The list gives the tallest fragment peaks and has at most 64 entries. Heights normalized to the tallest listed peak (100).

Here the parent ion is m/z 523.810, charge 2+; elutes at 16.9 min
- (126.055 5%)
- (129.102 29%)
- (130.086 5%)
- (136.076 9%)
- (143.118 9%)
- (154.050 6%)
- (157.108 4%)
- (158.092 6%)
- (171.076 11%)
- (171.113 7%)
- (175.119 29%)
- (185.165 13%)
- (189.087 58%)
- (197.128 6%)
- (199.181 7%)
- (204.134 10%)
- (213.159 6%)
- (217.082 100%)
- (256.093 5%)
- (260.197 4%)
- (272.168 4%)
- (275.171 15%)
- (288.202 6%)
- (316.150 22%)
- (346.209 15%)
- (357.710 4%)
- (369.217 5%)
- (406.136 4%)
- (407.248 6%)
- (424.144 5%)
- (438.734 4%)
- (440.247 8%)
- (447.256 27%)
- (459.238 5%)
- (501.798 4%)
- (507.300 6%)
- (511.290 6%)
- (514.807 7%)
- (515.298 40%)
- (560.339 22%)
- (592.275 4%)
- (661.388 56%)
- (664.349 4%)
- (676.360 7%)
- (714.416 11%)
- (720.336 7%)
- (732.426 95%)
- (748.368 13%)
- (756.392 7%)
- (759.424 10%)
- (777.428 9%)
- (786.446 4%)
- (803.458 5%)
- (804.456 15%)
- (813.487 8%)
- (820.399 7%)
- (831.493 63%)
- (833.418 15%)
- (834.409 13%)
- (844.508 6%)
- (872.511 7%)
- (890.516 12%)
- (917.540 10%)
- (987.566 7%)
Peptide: RILMGSTLR, fairly confident
Modifications: none; Theoretical neutral mass: 1045.6066 Da; Intensity explained: 15%; Precursor neutral mass: 1045.605 Da
Labelled peaks: 157.108 (y1-H2O) | 158.092 (y1-NH3) | 175.119 (y1) | 288.202 (y2) | 514.807 (p-H2O 2+) | 515.298 (p-NH3 2+) | 664.349 (y6) | 759.424 (b7) | 777.428 (y7) | 844.508 (a8) | 872.511 (b8) | 890.516 (y8)
Likely interfering peptide: SEVATLTAAGK, charge 2, m/z 524.29; its peaks: 204.134 (y2) | 217.082 (b2) | 275.171 (y3) | 316.150 (b3) | 346.209 (y4) | 447.256 (y5) | 560.339 (y6) | 661.388 (y7) | 732.426 (y8) | 831.493 (y9)

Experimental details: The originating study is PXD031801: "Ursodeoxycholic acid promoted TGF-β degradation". Sample origin: Mus musculus. For digestion, trypsin was used. Peptides were fragmented with HCD and the spectra were recorded on Orbitrap Fusion Lumos.